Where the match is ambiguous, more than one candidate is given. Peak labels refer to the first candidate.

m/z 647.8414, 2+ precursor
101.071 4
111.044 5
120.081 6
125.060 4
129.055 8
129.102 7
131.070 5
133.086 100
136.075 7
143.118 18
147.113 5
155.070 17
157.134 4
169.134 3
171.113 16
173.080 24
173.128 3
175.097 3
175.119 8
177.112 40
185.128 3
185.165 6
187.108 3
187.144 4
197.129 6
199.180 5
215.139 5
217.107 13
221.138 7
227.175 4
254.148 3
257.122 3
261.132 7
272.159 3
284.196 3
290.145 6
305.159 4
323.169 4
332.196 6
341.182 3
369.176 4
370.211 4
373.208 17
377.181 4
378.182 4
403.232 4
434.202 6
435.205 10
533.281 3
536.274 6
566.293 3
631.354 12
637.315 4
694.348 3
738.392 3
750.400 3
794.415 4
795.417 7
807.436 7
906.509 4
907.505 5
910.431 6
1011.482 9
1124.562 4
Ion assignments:
- 147.113: y1
- 373.208: y3
- 536.274: y4
- 637.315: y5
- 750.400: y6
- 910.431: y7
- 1011.482: y8
- 1124.562: y9
- 171.113: b2
- 284.196: b3
- 129.102: y1-H2O
- 143.118: a2
- 136.075: imm Y
Best match: AVITC(+57.02)LTYPEK - 99%
Modified residues: carbamidomethylation on C5
Molecular formula: C58H95N13O18S
Calculated mass: 1293.6639 Da
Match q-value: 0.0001
Neutral mass: 1293.668 Da

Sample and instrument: Species: Arabidopsis thaliana. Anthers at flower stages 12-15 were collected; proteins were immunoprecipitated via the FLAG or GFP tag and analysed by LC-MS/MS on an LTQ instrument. Proteins were proteolysed with trypsin. Peptides were fragmented with HCD and the spectra were recorded on LTQ.